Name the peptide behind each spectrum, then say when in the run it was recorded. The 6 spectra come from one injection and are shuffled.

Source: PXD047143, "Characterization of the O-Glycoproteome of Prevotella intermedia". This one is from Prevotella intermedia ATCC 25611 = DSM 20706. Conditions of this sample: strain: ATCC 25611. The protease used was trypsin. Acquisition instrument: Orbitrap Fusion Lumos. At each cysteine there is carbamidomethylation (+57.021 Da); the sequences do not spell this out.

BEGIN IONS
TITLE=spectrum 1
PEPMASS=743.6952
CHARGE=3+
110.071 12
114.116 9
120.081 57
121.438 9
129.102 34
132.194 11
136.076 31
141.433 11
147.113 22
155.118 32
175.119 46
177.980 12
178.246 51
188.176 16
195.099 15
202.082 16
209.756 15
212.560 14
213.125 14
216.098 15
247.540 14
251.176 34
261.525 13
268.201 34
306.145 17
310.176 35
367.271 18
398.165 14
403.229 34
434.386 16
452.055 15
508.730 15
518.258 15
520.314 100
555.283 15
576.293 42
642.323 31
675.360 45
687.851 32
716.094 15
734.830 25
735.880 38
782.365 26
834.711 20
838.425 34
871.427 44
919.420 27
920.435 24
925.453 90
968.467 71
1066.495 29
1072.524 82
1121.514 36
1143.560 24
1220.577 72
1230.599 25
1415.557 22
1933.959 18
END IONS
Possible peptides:
#1 TERPASTQQSAFSYVCQLR (prob. 99%)
Peak identities:
- y1, 175.12
- y4, 576.29
- y5, 675.36
- y6, 838.43
- y7, 925.45
- y8, 1072.52
- y9, 1143.56
- y10, 1230.60
- b5, 555.28
- b6, 642.32
- b8, 871.43
- SAF internal, 306.15
- F immonium, 120.08
- Y immonium, 136.08
Recorded at 34.2 min

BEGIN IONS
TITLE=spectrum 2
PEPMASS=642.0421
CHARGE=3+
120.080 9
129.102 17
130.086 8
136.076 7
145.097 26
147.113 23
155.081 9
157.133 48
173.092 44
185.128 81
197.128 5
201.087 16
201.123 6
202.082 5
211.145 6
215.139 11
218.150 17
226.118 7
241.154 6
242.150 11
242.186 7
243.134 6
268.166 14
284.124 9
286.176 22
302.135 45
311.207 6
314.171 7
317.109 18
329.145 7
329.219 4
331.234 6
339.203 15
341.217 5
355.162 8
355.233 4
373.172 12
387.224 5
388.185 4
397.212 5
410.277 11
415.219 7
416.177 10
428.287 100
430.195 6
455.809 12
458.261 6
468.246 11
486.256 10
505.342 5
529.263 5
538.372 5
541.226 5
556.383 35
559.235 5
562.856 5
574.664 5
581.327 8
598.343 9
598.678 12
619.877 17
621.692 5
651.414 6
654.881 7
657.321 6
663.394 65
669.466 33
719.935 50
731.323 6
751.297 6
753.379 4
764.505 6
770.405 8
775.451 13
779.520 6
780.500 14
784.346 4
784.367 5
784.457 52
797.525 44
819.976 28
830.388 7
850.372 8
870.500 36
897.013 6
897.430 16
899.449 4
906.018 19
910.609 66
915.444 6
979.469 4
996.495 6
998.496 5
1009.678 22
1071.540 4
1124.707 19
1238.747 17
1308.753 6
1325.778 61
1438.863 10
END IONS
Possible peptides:
#1 IATAEISNDVLQLKPLAK (prob. 99%)
Peak identities:
- y1, 147.11
- y2, 218.15
- y3, 331.23
- y4, 428.29
- y5, 556.38
- y6, 669.47
- y7, 797.53
- y8, 910.61
- y8(2+), 455.81
- y9, 1009.68
- y9(2+), 505.34
- y10, 1124.71
- y10(2+), 562.86
- y11, 1238.75
- y11(2+), 619.88
- y12, 1325.78
- y12(2+), 663.39
- y13, 1438.86
- y13(2+), 719.94
- y14(2+), 784.46
- y15(2+), 819.98
- y16(2+), 870.50
- y17(2+), 906.02
- b2, 185.13
- b3, 286.18
- b5, 486.26
- b9, 915.44
- y1-18, 129.10
- y1-17, 130.09
- y2-17, 201.12
- y4-18, 410.28
- y7-17, 780.50
- y12-17, 1308.75
- y12-17(2+), 654.88
- y14-18(2+), 775.45
- y17-18(2+), 897.01
- b3-18, 268.17
- b4-18, 339.20
- b5-18, 468.25
- b6-18, 581.33
- b9-18, 897.43
- b10-18, 996.50
- a2, 157.13
- a5, 458.26
- AT-28 internal, 145.10
- AT-18 internal, 155.08
- AT internal, 173.09
- AE internal, 201.09
- SN internal, 202.08
- PL internal, 211.15
- EI-28 internal, 215.14
- LQ internal, 242.15
- LK internal, 242.19
- EI internal, 243.13
- TAE-18 internal, 284.12
- TAE internal, 302.14
- AEI internal, 314.17
- SND internal, 317.11
- NDV internal, 329.15
- VLQ internal, 341.22
- LQL internal, 355.23
- ATAE internal, 373.17
- TAEI internal, 415.22
- SNDV internal, 416.18
- ISND internal, 430.20
Recorded at 41.9 min

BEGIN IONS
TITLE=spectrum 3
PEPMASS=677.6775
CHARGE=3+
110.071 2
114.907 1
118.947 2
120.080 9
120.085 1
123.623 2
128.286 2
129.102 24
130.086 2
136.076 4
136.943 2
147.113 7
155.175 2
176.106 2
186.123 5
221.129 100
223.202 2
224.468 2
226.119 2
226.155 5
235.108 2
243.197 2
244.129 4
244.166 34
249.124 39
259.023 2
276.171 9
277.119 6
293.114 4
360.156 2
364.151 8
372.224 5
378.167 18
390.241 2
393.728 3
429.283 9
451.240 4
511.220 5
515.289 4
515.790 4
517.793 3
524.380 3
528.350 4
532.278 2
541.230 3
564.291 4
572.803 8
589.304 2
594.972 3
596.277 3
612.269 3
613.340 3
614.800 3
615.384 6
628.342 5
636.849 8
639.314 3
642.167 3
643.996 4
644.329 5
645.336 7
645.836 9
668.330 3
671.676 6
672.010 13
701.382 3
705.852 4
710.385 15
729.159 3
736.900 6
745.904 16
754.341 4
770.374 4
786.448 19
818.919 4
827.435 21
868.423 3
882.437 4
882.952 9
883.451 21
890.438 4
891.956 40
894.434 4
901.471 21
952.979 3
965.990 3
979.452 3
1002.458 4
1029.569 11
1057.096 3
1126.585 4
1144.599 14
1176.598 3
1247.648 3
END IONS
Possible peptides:
#1 TFEYAFKDKN[Deamidated]GNSVGKPK (prob. 99%)
Peak identities:
- y1, 147.11
- y2, 244.17
- y4, 429.28
- y5, 528.35
- y6, 615.38
- y8, 786.45
- y8(2+), 393.73
- y9, 901.47
- y9(2+), 451.24
- y10, 1029.57
- y10(2+), 515.29
- y11, 1144.60
- y11(2+), 572.80
- y12(2+), 636.85
- y13(2+), 710.39
- y14(2+), 745.90
- y15(2+), 827.44
- y16(2+), 891.96
- y16(3+), 594.97
- y17(3+), 644.00
- b2, 249.12
- b3, 378.17
- b4, 541.23
- b5, 612.27
- b8, 1002.46
- b16(2+), 894.43
- y1-18, 129.10
- y1-17, 130.09
- y2-18, 226.16
- y11-18, 1126.59
- y11-17(2+), 564.29
- y12-17(2+), 628.34
- y13-18(2+), 701.38
- y14-18(2+), 736.90
- y15-17(2+), 818.92
- y16-18(2+), 882.95
- b3-18, 360.16
- a2, 221.13
- p-18(3+), 671.68
- GK internal, 186.12
- YA internal, 235.11
- KD internal, 244.13
- FK internal, 276.17
- FE internal, 277.12
- EY internal, 293.11
- EYA internal, 364.15
- KDK internal, 372.22
- FEYA internal, 511.22
- F immonium, 120.08
- Y immonium, 136.08
- y10(2+)+i, 515.79
- y17(3+)+i, 644.33
- p-18(3+)+i, 672.01
Recorded at 24.3 min

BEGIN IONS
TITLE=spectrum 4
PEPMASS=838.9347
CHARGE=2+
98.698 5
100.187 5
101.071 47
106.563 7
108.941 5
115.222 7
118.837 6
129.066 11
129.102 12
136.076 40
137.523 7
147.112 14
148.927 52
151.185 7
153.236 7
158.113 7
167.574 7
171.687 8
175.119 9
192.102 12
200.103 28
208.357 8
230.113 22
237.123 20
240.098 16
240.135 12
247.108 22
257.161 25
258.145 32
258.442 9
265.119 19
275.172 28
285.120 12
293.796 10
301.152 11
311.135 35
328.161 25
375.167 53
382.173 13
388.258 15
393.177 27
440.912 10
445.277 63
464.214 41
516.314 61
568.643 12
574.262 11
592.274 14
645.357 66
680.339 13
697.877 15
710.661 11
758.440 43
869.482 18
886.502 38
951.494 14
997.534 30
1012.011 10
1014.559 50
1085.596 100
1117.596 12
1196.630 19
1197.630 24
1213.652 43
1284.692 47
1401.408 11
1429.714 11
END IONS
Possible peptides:
#1 YTQAQAQQIQ[Deamidated]AGIQK (prob. 99%)
Peak identities:
- y1, 147.11
- y2, 275.17
- y3, 388.26
- y4, 445.28
- y5, 516.31
- y6, 645.36
- y7, 758.44
- y8, 886.50
- y9, 1014.56
- y10, 1085.60
- y11, 1213.65
- y12, 1284.69
- b2, 265.12
- b3, 393.18
- b4, 464.21
- b5, 592.27
- y1-18, 129.10
- y2-18, 257.16
- y2-17, 258.15
- y8-17, 869.48
- y9-17, 997.53
- y11-17, 1196.63
- b2-18, 247.11
- b3-18, 375.17
- b5-18, 574.26
- a2, 237.12
- AG internal, 129.07
- QA internal, 200.10
- TQ internal, 230.11
- TQA internal, 301.15
- QAQ internal, 328.16
- Q immonium, 101.07
- Y immonium, 136.08
- y11-17+i, 1197.63
Recorded at 29.6 min

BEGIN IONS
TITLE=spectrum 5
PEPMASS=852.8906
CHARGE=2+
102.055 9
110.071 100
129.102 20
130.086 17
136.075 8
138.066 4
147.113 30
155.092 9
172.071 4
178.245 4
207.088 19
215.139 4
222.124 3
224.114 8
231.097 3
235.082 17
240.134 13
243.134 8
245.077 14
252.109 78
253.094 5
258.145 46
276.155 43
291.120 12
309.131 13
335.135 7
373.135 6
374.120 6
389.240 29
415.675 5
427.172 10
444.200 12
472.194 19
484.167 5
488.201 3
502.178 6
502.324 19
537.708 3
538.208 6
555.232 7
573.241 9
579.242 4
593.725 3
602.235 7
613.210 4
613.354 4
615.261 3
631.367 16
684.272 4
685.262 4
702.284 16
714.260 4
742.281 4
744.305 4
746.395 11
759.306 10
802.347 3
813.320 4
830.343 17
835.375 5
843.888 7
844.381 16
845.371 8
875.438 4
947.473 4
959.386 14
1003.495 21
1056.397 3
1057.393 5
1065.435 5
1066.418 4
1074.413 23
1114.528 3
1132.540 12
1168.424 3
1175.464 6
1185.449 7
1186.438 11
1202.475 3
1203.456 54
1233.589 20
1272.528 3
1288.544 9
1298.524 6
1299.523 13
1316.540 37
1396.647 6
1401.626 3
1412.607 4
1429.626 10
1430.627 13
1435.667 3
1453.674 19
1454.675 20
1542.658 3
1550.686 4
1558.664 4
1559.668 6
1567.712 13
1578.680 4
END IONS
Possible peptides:
#1 HNGYTEGAEN[Deamidated]ELIEK (prob. 99%)
Peak identities:
- y1, 147.11
- y2, 276.16
- y3, 389.24
- y4, 502.32
- y5, 631.37
- y6, 746.40
- y7, 875.44
- y9, 1003.50
- y10, 1132.54
- y11, 1233.59
- y12, 1396.65
- y13, 1453.67
- y14, 1567.71
- b2, 252.11
- b3, 309.13
- b4, 472.19
- b5, 573.24
- b6, 702.28
- b7, 759.31
- b8, 830.34
- b8(2+), 415.68
- b9, 959.39
- b10, 1074.41
- b10(2+), 537.71
- b11, 1203.46
- b11(2+), 602.24
- b12, 1316.54
- b13, 1429.63
- b14, 1558.66
- y1-18, 129.10
- y1-17, 130.09
- y2-18, 258.15
- y5-18, 613.35
- y10-18, 1114.53
- y13-18, 1435.67
- y14-17, 1550.69
- b2-17, 235.08
- b3-18, 291.12
- b5-18, 555.23
- b6-18, 684.27
- b6-17, 685.26
- b7-17, 742.28
- b8-17, 813.32
- b10-18, 1056.40
- b10-17, 1057.39
- b11-18, 1185.45
- b11-17, 1186.44
- b12-18, 1298.52
- b12-17, 1299.52
- b13-17, 1412.61
- a2, 224.11
- a4, 444.20
- a8, 802.35
- a11, 1175.46
- a12, 1288.54
- a13, 1401.63
- p-18(2+), 843.89
- p-17(2+), 844.38
- NG internal, 172.07
- EL-28 internal, 215.14
- TE internal, 231.10
- EL internal, 243.13
- EN[Deamidated] internal, 245.08
- NGY internal, 335.14
- GAEN[Deamidated] internal, 373.14
- EN[Deamidated]E internal, 374.12
- E immonium, 102.06
- H immonium, 110.07
- Y immonium, 136.08
- b13+i, 1430.63
- y13+i, 1454.68
- b14+i, 1559.67
Recorded at 27.6 min

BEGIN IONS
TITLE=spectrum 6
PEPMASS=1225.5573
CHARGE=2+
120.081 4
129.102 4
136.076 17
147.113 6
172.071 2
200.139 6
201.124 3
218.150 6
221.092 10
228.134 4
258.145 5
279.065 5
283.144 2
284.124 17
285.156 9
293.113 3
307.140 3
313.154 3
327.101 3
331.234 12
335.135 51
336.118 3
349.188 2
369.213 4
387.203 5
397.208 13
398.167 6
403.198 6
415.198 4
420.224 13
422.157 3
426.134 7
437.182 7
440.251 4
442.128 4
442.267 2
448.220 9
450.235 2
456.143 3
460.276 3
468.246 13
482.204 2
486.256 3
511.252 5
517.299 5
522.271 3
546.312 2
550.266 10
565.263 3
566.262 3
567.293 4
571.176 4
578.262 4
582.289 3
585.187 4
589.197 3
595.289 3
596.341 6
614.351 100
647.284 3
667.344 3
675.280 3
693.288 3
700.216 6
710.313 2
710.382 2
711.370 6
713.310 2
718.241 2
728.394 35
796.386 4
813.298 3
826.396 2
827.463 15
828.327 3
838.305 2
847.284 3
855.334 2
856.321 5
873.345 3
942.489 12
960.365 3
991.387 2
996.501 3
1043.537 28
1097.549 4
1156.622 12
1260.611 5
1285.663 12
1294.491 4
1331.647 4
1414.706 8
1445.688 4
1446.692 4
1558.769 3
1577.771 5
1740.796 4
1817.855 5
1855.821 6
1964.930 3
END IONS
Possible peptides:
#1 YGNLFDM[Dioxidation]YEEITDVNPGELAK (prob. 90%)
Peak identities:
- y1, 147.11
- y2, 218.15
- y3, 331.23
- y4, 460.28
- y5, 517.30
- y6, 614.35
- y7, 728.39
- y8, 827.46
- y9, 942.49
- y10, 1043.54
- y10(2+), 522.27
- y11, 1156.62
- y12, 1285.66
- y13, 1414.71
- y14, 1577.77
- y15, 1740.80
- y16, 1855.82
- b2, 221.09
- b3, 335.14
- b4, 448.22
- b5, 595.29
- b6, 710.31
- b7, 873.35
- b10, 1294.49
- y1-18, 129.10
- y2-18, 200.14
- y2-17, 201.12
- y4-18, 442.27
- y6-18, 596.34
- y7-18, 710.38
- y7-17, 711.37
- b5-17, 578.26
- b6-17, 693.29
- b7-18, 855.33
- b7-17, 856.32
- a3, 307.14
- a4, 420.22
- a5, 567.29
- GN internal, 172.07
- NL internal, 228.13
- DM[Dioxidation] internal, 279.07
- PGE internal, 284.12
- GNL internal, 285.16
- YE internal, 293.11
- M[Dioxidation]Y internal, 327.10
- PGEL internal, 397.21
- NPGE internal, 398.17
- YEE internal, 422.16
- FDM[Dioxidation] internal, 426.13
- DM[Dioxidation]Y internal, 442.13
- M[Dioxidation]YE internal, 456.14
- PGELA internal, 468.25
- M[Dioxidation]YEE internal, 585.19
- FDM[Dioxidation]Y internal, 589.20
- F immonium, 120.08
- Y immonium, 136.08
Recorded at 53.6 min